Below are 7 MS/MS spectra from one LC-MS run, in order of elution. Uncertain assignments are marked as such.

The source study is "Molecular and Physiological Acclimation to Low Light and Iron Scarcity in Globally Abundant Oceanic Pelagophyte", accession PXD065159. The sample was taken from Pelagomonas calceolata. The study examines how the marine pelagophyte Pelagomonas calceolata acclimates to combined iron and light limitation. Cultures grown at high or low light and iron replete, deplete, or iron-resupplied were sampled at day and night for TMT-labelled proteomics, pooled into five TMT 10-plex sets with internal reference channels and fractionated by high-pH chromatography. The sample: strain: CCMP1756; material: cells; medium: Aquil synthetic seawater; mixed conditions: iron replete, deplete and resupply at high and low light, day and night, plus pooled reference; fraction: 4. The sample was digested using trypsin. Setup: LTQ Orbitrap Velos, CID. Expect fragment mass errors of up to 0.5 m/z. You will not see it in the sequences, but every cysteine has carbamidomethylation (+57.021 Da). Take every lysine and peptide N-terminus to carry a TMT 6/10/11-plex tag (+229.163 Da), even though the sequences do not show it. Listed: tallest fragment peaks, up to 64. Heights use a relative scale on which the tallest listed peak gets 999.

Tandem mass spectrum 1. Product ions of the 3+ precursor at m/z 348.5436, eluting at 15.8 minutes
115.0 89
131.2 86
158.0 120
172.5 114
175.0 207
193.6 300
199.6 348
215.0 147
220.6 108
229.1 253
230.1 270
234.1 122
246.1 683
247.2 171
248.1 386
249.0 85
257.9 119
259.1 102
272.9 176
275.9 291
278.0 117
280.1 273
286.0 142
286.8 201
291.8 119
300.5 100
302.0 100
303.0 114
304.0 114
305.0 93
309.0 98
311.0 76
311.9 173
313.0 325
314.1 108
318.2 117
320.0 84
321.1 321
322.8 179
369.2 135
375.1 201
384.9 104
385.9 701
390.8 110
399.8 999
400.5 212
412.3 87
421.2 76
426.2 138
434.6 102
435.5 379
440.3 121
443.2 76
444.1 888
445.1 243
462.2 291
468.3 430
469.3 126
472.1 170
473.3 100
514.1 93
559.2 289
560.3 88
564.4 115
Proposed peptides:
1) RVPSEAR [90%]
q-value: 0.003
Species: Pelagomonas calceolata
Order not fixed by the main ion series: none
Assigned peaks:
y(1)	175.0
y(2)	246.1
y(3)	375.1
y(4)	462.2
y(5)	559.2
y(5)++	280.1
b(1)++	193.6
b(3)++	291.8
b(5)++	399.8
b(6)++	435.5
y(1)-NH3	158.0
y(2)-NH3	229.1
b(2)-NH3	468.3
b(2)-NH3 isotope	469.3
y(5) isotope	560.3

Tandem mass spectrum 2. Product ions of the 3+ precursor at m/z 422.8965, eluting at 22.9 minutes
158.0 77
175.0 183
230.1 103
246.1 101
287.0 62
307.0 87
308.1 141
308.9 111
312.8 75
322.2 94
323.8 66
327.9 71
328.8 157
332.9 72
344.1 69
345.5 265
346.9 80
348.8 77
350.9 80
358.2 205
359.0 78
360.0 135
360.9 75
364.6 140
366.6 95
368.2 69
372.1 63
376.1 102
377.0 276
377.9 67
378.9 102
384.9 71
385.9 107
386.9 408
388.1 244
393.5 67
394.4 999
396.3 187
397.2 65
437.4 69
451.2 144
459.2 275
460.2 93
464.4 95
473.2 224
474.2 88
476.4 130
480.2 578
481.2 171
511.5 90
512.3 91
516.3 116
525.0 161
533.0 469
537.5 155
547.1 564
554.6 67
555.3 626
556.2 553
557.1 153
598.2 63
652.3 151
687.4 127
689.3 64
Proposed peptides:
1) GTARGDGTFR [85%]
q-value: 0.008
Order not fixed by the main ion series: T2-A3, G5-D6, G7-T8
Assigned peaks:
y(1)	175.0
y(2)	322.2
y(4)	480.2
y(6)	652.3
b(1)	287.0
b(3)	459.2
b(4)++	308.1
b(6)++	394.4
b(8)++	473.2
b(9)++	547.1
b(4)-NH3	598.2
b(8)-H2O++	464.4
b(3) isotope	460.2
y(4) isotope	481.2

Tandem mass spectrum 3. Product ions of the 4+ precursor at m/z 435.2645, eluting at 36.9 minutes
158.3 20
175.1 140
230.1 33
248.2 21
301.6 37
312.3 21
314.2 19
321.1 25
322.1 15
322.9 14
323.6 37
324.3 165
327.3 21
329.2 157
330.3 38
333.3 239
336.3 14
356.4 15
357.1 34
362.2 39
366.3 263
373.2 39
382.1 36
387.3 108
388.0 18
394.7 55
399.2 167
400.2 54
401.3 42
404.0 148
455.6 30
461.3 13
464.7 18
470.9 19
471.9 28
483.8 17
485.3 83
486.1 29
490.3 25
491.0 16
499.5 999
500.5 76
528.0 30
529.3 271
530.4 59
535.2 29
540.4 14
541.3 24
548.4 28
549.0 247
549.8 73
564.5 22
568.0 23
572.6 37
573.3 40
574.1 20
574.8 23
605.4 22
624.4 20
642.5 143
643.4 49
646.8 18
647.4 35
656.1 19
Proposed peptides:
1) KGESHVLTVPGR [90%]
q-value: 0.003
Order not fixed by the main ion series: K1-E3, S4-H5, T8-V9, P10-G11
Assigned peaks:
y(1)	175.1
y(3)	329.2
y(5)	529.3
y(6)	642.5
b(3)++	387.3
b(5)++	499.5
b(6)++	549.0
b(7)+++	404.0
y(5) isotope	530.4
y(6) isotope	643.4

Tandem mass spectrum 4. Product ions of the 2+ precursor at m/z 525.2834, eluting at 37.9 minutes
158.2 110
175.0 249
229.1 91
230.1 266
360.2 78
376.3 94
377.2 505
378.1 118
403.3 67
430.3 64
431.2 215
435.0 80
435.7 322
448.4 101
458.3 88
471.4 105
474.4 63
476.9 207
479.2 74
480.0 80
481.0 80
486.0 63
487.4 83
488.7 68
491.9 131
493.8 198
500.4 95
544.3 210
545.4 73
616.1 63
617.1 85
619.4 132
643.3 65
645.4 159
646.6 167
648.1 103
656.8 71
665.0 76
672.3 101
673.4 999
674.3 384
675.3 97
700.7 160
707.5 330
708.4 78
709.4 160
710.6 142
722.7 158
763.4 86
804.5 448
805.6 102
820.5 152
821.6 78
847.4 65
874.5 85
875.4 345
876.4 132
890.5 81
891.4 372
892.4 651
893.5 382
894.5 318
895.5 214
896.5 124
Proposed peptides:
1) GGSLEMAR [85%]
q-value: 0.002
Order not fixed by the main ion series: G2-S3
Assigned peaks:
y(1)	175.0
y(3)	377.2
y(5)	619.4
y(7)	763.4
b(3)	431.2
b(4)	544.3
b(5)	673.4
b(6)	804.5
b(7)	875.4
y(2)-NH3	229.1
y(3)-NH3	360.2
a(3)	403.3
a(5)	645.4
a(7)	847.4
y(3) isotope	378.1
b(4) isotope	545.4
b(5) isotope	674.3
b(6) isotope	805.6
b(7) isotope	876.4

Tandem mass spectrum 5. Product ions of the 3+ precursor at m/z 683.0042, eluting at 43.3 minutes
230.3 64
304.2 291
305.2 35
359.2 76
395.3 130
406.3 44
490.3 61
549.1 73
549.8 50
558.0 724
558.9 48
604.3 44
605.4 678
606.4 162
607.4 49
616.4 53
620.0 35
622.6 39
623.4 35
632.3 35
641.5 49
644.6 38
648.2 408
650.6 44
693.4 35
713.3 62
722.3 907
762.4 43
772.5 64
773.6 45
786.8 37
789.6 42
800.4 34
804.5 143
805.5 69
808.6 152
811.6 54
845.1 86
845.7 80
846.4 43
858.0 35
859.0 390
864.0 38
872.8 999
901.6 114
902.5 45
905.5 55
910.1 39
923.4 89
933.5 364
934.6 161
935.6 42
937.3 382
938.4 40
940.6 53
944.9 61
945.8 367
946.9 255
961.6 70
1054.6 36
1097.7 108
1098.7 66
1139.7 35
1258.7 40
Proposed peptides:
1) EMDAQEPVELSREER [95%]
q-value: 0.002
Order not fixed by the main ion series: A4-Q5, P7-E9, L10-E13
Assigned peaks:
y(2)	304.2
y(6)	789.6
y(6)++	395.3
y(9)++	558.0
y(10)++	622.6
y(12)++	722.3
y(14)++	845.1
b(1)	359.2
b(2)	490.3
b(3)	605.4
b(5)	804.5
b(6)	933.5
b(9)	1258.7
b(13)++	872.8
b(14)++	937.3
y(6)-NH3	772.5
y(7)-NH3	901.6
y(9)-NH3	1097.7
a(6)	905.5
b(3) isotope	606.4
b(5) isotope	805.5
y(7)-NH3 isotope	902.5
b(6) isotope	934.6
y(9)-NH3 isotope	1098.7

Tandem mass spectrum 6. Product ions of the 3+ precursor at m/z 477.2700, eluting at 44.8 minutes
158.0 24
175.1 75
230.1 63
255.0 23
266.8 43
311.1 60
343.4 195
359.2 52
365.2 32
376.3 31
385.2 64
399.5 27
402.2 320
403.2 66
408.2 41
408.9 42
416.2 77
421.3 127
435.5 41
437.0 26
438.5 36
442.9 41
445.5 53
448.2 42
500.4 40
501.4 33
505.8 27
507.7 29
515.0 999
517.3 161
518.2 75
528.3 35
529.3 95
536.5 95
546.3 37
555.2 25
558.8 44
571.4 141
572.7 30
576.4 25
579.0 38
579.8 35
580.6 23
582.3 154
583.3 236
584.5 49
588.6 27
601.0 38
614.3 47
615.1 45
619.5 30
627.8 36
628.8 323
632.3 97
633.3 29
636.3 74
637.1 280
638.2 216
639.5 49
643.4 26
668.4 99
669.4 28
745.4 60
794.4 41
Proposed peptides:
1) EGIRIDDLNR [99%]
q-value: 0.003
Species: Pelagomonas calceolata
Order not fixed by the main ion series: none
Assigned peaks:
y(1)	175.1
y(3)	402.2
y(4)	517.3
y(5)	632.3
y(6)	745.4
y(9)++	536.5
b(1)	359.2
b(2)	416.2
b(3)	529.3
b(4)++	343.4
b(7)++	515.0
b(8)++	571.4
b(9)++	628.8
y(1)-NH3	158.0
y(3)-NH3	385.2
b(4)-NH3	668.4
y(3) isotope	403.2
y(4) isotope	518.2
y(5) isotope	633.3
b(4)-NH3 isotope	669.4

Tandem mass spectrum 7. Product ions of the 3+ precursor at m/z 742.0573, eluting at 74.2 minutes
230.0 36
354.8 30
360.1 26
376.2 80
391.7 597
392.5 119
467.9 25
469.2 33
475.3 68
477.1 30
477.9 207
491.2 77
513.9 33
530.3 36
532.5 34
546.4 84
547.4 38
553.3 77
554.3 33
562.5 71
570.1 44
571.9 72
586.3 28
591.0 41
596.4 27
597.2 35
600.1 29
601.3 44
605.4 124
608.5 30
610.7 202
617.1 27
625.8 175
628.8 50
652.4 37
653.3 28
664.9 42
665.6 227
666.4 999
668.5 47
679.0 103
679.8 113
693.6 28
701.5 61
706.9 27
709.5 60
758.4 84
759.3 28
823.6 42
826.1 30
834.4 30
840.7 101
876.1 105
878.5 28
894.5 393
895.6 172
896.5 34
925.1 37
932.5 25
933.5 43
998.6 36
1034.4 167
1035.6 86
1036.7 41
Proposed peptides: no peptide assigned